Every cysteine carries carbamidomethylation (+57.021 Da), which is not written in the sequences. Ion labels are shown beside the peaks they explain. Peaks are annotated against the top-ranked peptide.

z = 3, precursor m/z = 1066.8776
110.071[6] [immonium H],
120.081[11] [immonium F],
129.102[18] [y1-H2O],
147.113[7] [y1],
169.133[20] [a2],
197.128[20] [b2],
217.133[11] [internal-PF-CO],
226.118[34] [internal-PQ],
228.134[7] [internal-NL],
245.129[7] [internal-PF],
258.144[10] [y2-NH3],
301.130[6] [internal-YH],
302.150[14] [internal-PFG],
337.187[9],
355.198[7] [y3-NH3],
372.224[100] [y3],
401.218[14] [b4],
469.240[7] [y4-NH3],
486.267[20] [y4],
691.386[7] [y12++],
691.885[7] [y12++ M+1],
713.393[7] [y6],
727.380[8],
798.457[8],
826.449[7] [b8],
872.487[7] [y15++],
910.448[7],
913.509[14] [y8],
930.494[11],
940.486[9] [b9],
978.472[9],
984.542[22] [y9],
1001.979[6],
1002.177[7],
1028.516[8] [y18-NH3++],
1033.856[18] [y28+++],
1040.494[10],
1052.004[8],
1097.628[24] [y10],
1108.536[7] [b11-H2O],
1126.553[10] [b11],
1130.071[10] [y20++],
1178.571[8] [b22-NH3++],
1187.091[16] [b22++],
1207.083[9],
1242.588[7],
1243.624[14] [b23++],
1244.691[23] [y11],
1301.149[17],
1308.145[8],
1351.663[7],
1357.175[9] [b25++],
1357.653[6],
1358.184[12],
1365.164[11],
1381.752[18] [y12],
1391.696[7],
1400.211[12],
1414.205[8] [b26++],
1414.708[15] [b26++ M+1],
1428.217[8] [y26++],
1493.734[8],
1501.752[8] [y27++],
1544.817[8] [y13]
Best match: VPFGPTNLNGEVDDAKYHFIASLNLNPQK
Match probability: 0.99
Modified residues: none | Formula: C145H220N38O44 | Calculated monoisotopic mass: 3197.6146 Da | Mass error: -1.1 ppm | Explained intensity: 77% | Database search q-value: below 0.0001 | Observed mass: 3197.611 Da

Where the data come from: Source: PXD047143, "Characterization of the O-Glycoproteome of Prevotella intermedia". Sample organism: Prevotella intermedia ATCC 25611 = DSM 20706. Recorded for this sample: strain: ATCC 25611. Digestion of the proteins employed trypsin. Spectrometer: Orbitrap Fusion Lumos.